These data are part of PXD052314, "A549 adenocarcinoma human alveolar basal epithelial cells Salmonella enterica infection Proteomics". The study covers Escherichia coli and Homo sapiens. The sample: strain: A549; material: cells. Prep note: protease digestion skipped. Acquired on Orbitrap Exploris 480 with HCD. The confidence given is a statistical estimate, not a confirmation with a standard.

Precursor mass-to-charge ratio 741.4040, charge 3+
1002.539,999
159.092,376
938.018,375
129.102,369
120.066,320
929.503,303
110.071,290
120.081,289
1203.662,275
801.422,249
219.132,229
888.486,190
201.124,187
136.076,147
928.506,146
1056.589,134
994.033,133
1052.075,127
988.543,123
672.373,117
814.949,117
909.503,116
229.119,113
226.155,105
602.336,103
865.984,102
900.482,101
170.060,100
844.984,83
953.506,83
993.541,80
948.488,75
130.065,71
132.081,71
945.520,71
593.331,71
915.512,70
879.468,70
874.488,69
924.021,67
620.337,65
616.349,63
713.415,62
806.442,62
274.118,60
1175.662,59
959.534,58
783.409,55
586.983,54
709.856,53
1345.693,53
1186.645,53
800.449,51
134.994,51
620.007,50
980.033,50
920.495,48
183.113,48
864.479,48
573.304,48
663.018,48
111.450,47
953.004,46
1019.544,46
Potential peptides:
1. WSVARLSQKFPKAEFVEVT [near certain]
Modifications: none
Elemental formula: C104H160N26O28
Monoisotopic mass: 2221.1895 Da
Precursor error: +0.3 ppm
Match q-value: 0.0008
Species: Bos taurus
Residues the ladder does not order: W1-S2, V3-L6, P11-E14
Peak identities: y(1) at 120.066; y(2) at 219.132; y(9) at 1019.544; b(2) at 274.118; b(6) at 713.415; b(7) at 800.449; b(8) at 928.506; b(9) at 1056.589; b(10) at 1203.662; b(10)++ at 602.336; b(14)++ at 814.949; b(15)++ at 888.486; b(16)++ at 938.018; b(17)++ at 1002.539; b(18)++ at 1052.075; y(2)-H2O at 201.124; b(7)-NH3 at 783.409; b(10)-NH3 at 1186.645; b(10)-H2O++ at 593.331; b(14)-NH3++ at 806.442; b(15)-H2O++ at 879.468; b(16)-NH3++ at 929.503; b(17)-H2O++ at 993.541; b(17)-NH3++ at 994.033; a(10) at 1175.662; internal-PK at 226.155; internal-VE at 229.119; internal-PKAEF at 573.304; internal-PKAEFV at 672.373; Imm-F at 120.081; Imm-W at 159.092